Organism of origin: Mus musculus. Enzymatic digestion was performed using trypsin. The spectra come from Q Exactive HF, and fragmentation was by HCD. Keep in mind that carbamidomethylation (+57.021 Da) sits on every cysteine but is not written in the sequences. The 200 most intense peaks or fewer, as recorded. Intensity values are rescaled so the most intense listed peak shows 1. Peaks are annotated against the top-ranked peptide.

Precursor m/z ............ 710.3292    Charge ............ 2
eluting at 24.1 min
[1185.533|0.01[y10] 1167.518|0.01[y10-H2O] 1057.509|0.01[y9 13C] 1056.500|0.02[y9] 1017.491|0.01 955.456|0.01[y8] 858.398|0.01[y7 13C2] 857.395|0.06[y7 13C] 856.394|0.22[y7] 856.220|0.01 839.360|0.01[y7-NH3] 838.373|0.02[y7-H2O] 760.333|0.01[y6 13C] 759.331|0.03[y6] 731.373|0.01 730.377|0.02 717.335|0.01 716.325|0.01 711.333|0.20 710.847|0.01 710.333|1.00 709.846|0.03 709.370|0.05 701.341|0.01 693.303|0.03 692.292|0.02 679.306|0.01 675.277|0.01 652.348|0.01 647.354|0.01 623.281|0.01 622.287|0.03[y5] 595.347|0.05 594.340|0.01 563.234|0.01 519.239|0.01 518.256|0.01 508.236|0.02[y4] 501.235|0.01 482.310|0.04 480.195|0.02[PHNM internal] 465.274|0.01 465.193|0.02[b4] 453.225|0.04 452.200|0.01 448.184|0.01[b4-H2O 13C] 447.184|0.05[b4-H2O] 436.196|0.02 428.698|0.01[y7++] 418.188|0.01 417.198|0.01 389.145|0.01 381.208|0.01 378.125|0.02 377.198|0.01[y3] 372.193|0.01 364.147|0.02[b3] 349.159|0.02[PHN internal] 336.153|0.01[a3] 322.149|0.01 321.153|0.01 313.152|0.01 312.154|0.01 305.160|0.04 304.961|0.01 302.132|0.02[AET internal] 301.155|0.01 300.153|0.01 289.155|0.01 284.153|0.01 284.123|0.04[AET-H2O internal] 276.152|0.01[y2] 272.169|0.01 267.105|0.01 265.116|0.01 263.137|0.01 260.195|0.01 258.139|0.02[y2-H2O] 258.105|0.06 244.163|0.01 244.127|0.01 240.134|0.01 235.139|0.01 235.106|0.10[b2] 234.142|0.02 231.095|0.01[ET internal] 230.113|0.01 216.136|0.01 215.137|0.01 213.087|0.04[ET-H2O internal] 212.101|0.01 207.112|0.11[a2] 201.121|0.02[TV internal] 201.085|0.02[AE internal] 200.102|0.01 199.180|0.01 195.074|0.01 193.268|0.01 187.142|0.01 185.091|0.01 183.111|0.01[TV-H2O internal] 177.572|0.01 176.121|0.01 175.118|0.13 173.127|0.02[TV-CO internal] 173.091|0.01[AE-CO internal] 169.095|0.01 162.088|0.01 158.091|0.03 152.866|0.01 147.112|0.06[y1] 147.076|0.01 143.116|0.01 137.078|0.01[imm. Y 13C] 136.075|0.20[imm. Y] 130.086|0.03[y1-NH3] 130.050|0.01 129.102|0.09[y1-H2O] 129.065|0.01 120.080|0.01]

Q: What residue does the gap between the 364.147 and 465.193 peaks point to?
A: It works out to 101.046, which fits threonine (T) (residue mass 101.048).

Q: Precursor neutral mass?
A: Subtract 1.00728 from the m/z and multiply the result by 2: 1418.644 Da.

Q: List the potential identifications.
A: YAETVPHNMTEK (confident, 99%)

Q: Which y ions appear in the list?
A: y1, y2, y3, y4, y5, y6, y7, y8, y9 and y10.

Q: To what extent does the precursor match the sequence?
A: The error is -4.3 ppm, given a calculated m/z of 710.3323.

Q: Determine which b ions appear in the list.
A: b2, b3 and b4.